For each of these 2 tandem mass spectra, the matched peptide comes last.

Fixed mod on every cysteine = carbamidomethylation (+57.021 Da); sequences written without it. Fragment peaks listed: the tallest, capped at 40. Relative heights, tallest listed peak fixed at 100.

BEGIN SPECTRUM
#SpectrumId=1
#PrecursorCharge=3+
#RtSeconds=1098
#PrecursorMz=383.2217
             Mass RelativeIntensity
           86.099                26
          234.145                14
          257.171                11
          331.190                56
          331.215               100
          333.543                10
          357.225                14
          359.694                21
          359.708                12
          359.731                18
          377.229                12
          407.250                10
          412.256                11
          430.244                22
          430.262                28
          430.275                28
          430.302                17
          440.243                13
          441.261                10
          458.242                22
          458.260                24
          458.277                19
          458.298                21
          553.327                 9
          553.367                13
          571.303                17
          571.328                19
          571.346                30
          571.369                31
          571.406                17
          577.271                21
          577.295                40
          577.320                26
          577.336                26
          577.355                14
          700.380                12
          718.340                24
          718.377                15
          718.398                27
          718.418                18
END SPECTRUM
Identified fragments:
mz,ion
86.099,imm(L/I)
234.145,y2
331.190,y3
359.694,b6^2
412.256,y4-H2O
430.262,y4
440.243,b4-H2O
458.260,b4
553.327,b5-H2O
571.346,b5
577.295,y5
700.380,b6-H2O
718.377,b6
Candidates, best first:
1. KVETLM(ox)VPSK, secure, 99%
Molecular formula: C50H90N12O16S
Share of listed intensity explained: 34%

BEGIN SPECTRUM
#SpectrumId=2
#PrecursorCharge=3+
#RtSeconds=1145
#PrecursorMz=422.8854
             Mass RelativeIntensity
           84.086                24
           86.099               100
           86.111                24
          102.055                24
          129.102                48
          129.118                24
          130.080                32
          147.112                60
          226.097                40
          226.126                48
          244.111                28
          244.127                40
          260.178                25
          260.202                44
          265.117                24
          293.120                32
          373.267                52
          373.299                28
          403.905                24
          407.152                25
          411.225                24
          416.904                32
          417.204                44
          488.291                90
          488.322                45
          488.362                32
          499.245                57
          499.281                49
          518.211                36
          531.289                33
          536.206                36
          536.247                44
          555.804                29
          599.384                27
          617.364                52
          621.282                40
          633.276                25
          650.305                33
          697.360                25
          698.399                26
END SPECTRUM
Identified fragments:
mz,ion
86.099,imm(L/I)
102.055,imm(E)
129.102,y1-H2O
147.112,y1
226.126,b2-H2O
244.127,b2
260.202,y2
373.267,y3
417.204,p-NH3^3
488.322,y4
518.211,b4-H2O
536.206,int(YENE)
536.247,b4
617.364,y5
633.276,b5-NH3
650.305,b5
Candidates, best first:
1. DKYENEDLIK, secure, 99%
Molecular formula: C55H87N13O21
Share of listed intensity explained: 48%

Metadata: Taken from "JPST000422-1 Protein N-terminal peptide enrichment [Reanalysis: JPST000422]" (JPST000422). HEK293T lysate in PTS buffer, TrypN digestion, SDB StageTip desalting; SCX HPLC (BioIEX) KCl gradient at pH 2.6, 1-min fractions; C18 nanoLC-MS/MS on Orbitrap Fusion Lumos, HCD top10. Experimental condition: run type: fraction series; organism: Homo sapiens; strain: HEK293T; material: cells; extract: TrypN digest, SCX salt gradient fractionation; fraction: SCX fraction 32. Enzyme: trypsin. Spectra were acquired on Orbitrap Fusion Lumos.